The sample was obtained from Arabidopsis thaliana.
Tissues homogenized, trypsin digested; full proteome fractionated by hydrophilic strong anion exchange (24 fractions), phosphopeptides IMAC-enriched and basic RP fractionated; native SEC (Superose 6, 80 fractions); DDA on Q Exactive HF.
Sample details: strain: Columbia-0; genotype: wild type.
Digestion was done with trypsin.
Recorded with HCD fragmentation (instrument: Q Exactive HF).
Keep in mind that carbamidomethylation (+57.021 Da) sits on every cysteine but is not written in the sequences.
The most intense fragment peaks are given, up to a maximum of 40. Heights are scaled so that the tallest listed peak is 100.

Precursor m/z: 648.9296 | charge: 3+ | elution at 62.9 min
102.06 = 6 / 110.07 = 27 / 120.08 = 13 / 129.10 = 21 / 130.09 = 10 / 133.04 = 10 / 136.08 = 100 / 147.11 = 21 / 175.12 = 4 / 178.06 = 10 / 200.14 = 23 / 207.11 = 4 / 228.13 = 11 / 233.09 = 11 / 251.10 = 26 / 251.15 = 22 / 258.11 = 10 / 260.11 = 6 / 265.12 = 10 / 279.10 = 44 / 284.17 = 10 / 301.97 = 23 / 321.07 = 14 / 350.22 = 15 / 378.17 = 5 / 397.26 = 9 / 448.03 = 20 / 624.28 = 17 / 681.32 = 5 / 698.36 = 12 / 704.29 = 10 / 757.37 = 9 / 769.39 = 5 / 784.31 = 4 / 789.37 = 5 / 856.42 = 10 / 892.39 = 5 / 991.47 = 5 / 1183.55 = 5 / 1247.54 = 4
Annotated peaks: y1 +K at 147.11, y2 +H at 284.17, y3 +L at 397.26, y5 +WD at 698.36, y6 +A at 769.39, y7 +S at 856.42, y10 +PM(ox)M(ox) at 1247.54, y10^2 at 624.28, y11^2 +C at 704.29, y12^2 +C at 784.31, b2 +YD at 279.10, b3 +V at 378.17, y1-18 at 129.10, y1-17 at 130.09, y5-17 at 681.32, y10-64 at 1183.55, a2 at 251.10, int(LH) at 251.15, int(VC) at 260.11, int(CC) at 321.07, imm H at 110.07, imm C(cam) at 133.04, imm Y at 136.08
Proposed peptide: YDVCCPM(ox)M(ox)SAWDLHK
Probability correct: 99%
Molecular formula: C82H121N21O26S4
Theoretical neutral mass: 1943.7674 Da
Mass error: -0.2 ppm
Bond coverage: 10 of 14
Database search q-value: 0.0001
Measured neutral mass: 1943.767 Da